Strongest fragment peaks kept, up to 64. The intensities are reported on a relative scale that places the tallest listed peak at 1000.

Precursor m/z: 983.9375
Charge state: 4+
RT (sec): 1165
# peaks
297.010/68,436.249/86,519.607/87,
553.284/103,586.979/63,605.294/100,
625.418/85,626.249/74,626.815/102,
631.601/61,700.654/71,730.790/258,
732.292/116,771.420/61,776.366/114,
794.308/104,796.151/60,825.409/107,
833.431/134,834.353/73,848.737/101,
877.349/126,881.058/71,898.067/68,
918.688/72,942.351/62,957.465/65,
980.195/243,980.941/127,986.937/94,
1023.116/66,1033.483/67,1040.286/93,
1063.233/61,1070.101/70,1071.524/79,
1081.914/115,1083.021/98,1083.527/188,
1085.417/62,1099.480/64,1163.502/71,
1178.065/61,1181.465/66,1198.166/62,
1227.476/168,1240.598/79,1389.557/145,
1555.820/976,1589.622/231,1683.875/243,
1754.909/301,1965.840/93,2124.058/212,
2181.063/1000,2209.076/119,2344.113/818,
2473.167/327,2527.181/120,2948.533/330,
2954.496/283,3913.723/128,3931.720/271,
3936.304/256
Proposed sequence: YGLDGVDFDDEYAEYGNN[Ammonia-loss]GTAQPNDSSFVHLVTALR
ID confidence: long shot, 20%
Runners-up: YGLDGVDFDDEYAEYGN[Ammonia-loss]NGTAQPNDSSFVHLVTALR (long shot, 20%); something else (toss-up, 60%)
Localization is not certain.
Observed mass: 3931.721 Da
Peak identities under the best match:
y21: 2181.063
y14: 1555.820
y22: 2344.113
y23: 2473.167
y16: 1754.909
y15: 1683.875
b14: 1589.622
y20: 2124.058
b12: 1389.557
y15-H2O 2+: 833.431
y24-NH3: 2527.181
y24 3+: 848.737
b6: 605.294

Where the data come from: The peptides result from digestion with trypsin. Instrument: timsTOF Pro; fragmentation: CID.